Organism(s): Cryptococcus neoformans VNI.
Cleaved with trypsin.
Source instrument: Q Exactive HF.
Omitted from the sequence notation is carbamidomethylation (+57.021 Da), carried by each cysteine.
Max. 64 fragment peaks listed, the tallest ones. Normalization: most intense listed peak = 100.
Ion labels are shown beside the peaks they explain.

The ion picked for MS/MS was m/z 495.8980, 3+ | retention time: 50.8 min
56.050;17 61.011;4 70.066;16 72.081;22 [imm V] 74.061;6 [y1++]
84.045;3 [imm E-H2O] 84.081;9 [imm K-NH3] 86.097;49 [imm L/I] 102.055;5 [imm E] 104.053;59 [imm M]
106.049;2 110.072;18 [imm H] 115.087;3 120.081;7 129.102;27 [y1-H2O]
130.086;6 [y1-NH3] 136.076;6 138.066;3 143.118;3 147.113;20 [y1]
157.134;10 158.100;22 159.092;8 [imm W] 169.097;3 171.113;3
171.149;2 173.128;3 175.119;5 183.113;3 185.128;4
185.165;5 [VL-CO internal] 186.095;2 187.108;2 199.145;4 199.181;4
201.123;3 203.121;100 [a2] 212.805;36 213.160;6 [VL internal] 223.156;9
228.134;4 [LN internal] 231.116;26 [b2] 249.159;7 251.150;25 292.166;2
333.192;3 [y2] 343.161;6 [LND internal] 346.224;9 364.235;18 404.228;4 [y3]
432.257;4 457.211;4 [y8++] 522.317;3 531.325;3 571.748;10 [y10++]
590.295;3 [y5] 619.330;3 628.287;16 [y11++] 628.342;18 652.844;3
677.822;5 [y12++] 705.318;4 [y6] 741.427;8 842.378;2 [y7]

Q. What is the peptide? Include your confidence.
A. MVLNDAHDGEAWK, 0.99